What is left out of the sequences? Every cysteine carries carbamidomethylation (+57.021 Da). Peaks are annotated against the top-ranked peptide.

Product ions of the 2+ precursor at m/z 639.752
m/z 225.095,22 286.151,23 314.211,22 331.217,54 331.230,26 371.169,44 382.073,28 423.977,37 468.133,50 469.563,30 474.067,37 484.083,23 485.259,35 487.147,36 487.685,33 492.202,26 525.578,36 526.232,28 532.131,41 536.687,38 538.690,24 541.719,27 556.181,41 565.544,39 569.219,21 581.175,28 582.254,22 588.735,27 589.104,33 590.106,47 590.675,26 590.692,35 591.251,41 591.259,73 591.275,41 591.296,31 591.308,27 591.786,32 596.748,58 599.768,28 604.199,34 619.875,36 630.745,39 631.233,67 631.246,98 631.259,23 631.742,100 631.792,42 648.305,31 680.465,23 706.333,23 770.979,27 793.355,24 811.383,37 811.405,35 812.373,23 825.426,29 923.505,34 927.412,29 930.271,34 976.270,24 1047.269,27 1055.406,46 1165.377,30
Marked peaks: 631.23 (p-NH3^2+), 331.22 (y2), 468.13 (b3), 630.75 (p-H2O^2+), 811.38 (y6), 930.27 (b7-H2O), 648.31 (y5), 793.36 (y6-H2O)
Possible peptides:
* S[Phospho]HYYDSDRR	uncertain
* SHY[Phospho]YDSDRR	uncertain
Taxon: Homo sapiens

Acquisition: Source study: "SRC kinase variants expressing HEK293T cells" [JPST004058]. This sample is of Homo sapiens origin. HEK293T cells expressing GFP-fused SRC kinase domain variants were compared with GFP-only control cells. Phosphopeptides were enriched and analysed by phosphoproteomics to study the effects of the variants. Sample details: strain: HEK293T; material: cell lysate; extract: TiO2 phosphopeptide enrichment. For digestion, trypsin was used.